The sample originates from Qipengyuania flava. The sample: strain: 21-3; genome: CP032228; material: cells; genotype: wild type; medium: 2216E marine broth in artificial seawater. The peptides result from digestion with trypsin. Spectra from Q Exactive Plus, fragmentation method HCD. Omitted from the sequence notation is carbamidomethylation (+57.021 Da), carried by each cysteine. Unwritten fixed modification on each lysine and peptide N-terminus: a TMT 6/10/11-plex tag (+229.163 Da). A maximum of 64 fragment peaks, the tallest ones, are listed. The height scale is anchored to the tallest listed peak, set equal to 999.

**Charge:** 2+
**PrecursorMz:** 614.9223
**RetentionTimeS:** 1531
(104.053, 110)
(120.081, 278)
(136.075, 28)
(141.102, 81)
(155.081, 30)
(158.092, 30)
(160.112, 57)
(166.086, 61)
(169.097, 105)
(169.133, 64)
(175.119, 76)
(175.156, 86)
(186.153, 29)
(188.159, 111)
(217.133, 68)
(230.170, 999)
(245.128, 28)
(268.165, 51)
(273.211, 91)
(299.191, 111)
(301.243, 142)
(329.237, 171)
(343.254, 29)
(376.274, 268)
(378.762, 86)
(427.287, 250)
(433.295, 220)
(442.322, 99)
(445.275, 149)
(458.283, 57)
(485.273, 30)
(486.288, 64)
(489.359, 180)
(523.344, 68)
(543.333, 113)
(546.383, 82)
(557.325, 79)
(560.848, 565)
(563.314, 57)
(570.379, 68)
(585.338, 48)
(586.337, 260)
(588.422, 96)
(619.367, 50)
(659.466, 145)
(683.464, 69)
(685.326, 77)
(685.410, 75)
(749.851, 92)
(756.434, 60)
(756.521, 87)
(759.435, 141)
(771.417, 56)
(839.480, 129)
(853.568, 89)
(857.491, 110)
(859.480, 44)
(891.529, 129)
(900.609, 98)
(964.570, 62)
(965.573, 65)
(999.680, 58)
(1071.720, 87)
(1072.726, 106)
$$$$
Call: VLAIGGLK
Confidence in the match: 80%
Could also be: VLAGIGLK [15%]
Assignments (top candidate): 230.170 (whole tag), 301.243 (a1), 329.237 (b1), 376.274 (y1), 442.322 (b2), 489.359 (y2), 546.383 (y3), 683.464 (b5), 853.568 (b7), 900.609 (y7)
Probably co-isolated: IGADVATMPPAVIK [z=3] - 586.337 (b4), 659.466 (y4), 685.410 (b5), 756.521 (y5), 857.491 (b7)